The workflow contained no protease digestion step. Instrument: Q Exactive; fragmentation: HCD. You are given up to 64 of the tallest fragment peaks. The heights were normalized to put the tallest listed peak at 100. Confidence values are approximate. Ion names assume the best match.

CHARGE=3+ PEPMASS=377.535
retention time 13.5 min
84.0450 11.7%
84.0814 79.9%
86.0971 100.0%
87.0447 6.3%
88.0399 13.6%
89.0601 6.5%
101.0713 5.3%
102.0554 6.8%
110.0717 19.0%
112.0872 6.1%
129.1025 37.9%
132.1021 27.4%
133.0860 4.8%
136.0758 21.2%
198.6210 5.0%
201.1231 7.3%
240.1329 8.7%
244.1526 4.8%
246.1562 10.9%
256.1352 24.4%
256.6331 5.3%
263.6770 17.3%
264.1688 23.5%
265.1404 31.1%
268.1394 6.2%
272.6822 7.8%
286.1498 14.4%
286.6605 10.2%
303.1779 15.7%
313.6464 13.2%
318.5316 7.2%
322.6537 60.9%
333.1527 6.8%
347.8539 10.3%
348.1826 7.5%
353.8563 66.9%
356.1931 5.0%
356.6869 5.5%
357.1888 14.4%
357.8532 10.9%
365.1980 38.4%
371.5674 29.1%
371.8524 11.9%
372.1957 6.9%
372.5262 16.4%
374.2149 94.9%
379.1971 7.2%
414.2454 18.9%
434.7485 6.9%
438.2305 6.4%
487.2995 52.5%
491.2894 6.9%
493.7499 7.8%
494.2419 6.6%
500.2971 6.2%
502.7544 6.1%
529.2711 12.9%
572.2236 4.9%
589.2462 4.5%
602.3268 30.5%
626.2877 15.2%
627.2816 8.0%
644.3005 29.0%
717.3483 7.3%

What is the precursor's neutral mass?
1129.583 Da, where the mass equals 3 times (m/z − 1.00728).

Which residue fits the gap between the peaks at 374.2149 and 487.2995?
Subtraction gives 113.0846, which matches the residue mass of leucine or isoleucine (L/I) (113.0841).

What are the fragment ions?
84.05 [E-H2O immonium] | 84.08 [K-NH3 immonium] | 86.10 [L/I immonium] | 88.04 [D immonium] | 101.07 [Q immonium] | 102.06 [E immonium] | 112.09 [R-NH3 immonium] | 198.62 [b(3)-H2O++] | 244.15 [y(4)++] | 246.16 [y(2)] | 256.14 [b(4)-H2O++] | 265.14 [b(4)++] | 268.14 [b(2)-H2O] | 286.15 [b(2)] | 313.65 [b(5)-H2O++] | 322.65 [b(5)++] | 357.19 [y(3)-NH3] | 374.21 [y(3)] | 379.20 [b(6)++] | 414.25 [b(3)] | 487.30 [y(4)] | 529.27 [b(4)] | 602.33 [y(5)] | 626.29 [b(5)-H2O] | 644.30 [b(5)] | 717.35 [y(6)]

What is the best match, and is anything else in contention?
{"REKDDIQRA": 0.99}

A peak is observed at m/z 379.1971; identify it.
Peak at m/z 379.1971, assigned b(6)++: the first 6 residues (REKDDI), charge 2+.

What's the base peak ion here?
The ion L/I immonium gives the peak at m/z 86.0971; it corresponds to the immonium ion of leucine or isoleucine.